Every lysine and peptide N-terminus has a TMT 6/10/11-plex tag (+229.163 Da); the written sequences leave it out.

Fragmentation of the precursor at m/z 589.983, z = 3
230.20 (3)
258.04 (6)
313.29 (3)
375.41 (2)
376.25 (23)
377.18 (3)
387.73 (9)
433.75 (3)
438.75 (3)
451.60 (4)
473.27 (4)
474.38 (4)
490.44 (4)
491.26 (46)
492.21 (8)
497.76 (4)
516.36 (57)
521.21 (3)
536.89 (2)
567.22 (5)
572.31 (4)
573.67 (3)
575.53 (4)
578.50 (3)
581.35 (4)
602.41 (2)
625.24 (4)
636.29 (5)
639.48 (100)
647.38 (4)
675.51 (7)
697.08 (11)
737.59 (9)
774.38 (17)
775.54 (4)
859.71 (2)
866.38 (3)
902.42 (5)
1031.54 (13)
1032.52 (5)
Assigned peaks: 376.25 y1 +K, 491.26 y2 +D, 737.59 y4 +FV, 866.38 y5 +E, 433.75 y5^2+, 497.76 y6^2+ +Q, 774.38 b6, 387.73 b6^2+, 902.42 b7 +Q, 1031.54 b8 +E, 516.36 b8^2+, 639.48 b10^2+ +FV, 697.08 b11^2+ +D, 473.27 y2-H2O, 572.31 y3-H2O, 377.18 y1 isotope, 492.21 y2 isotope, 775.54 b6 isotope, 1032.52 b8 isotope
Candidate: GMGEAVQEFVDK (99%)
Theoretical neutral mass: 1766.9279 Da
Intensity explained: 80%
Bonds covered: 5 of 11
From protein: Double-strand break repair protein MRE11 (MRE11, P49959)

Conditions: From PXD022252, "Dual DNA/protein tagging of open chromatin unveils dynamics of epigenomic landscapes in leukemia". The specimen is from Homo sapiens. Sample conditions: material: nuclear lysate; extract: streptavidin enrichment of biotin-tagged chromatin proteins. Enzyme: trypsin. Tandem mass spectra were obtained on LTQ Orbitrap by means of CID fragmentation. Expect fragment mass errors of up to 0.5 m/z.